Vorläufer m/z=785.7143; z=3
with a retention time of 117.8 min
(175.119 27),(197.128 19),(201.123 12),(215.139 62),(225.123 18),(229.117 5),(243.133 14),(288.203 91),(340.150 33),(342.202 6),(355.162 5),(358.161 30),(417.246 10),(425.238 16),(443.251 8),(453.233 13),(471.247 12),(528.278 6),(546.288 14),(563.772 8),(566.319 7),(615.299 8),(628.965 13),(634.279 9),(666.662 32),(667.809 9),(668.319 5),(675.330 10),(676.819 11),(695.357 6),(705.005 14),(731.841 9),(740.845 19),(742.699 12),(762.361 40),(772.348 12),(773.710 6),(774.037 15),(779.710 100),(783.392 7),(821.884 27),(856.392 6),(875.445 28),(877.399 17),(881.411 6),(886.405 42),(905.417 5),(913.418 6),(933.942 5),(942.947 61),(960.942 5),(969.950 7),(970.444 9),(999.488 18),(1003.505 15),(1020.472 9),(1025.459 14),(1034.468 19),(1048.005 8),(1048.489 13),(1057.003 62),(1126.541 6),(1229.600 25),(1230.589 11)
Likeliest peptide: none found

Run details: The study covers Escherichia coli and Bacillus subtilis subsp. subtilis 6051-HGW. The peptides result from digestion with trypsin. Recorded with HCD fragmentation (instrument: Q Exactive Plus).